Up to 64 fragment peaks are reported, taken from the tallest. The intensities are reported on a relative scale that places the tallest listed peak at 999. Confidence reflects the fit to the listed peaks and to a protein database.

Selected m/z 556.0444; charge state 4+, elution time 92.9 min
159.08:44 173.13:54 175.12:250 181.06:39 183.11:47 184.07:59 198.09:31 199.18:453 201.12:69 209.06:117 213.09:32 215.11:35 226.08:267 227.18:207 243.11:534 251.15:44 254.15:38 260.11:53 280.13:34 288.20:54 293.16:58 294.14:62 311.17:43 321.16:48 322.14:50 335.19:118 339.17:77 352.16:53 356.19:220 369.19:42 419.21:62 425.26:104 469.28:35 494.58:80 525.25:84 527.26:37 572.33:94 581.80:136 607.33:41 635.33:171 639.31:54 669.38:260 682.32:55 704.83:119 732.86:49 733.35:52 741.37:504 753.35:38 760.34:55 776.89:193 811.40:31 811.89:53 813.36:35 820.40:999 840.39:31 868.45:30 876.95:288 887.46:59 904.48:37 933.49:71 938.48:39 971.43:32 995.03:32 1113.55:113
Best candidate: NQILISAPDRPESMPFHIR [0.99]
Intensity explained: 75%
Protein: Methyltransferase, FkbM family (SPO0767, Q5LVD5)
Protein's organism: Ruegeria pomeroyi
Observed mass: 2220.148 Da
Order taken from the database: N1-Q2, S6-A7, P8-D9, P11-E12, S13-M14
Marked peaks: 159.08 = int(SA); 173.13 = int(IS-CO); 175.12 = y1+; 183.11 = int(IS-H2O); 199.18 = int(IL-CO); 201.12 = int(IS); 213.09 = int(PD); 215.11 = a2+; 226.08 = b2-NH3+; 227.18 = int(IL); 243.11 = b2+; 251.15 = int(HI); 288.20 = y2+; 335.19 = y5++; 339.17 = b3-NH3+; 356.19 = b3+; 369.19 = int(PDR); 425.26 = y3+; 469.28 = b4+; 494.58 = y12+++; 572.33 = y4+; 635.33 = y10++; 682.32 = int(PDRPES); 732.86 = y12-NH3++; 733.35 = y12-NH3++ isotope; 741.37 = y12++; 776.89 = b14++; 811.40 = y14-H2O++; 811.89 = y14-NH3++; 820.40 = y14++; 876.95 = y15++; 887.46 = y7+; 933.49 = y16++; 1113.55 = y9+

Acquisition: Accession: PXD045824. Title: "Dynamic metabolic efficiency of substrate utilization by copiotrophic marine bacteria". The study's record names Alteromonas macleodii and Ruegeria pomeroyi DSS-3. Enzymatic digestion was performed using trypsin. Instrument = Orbitrap Fusion.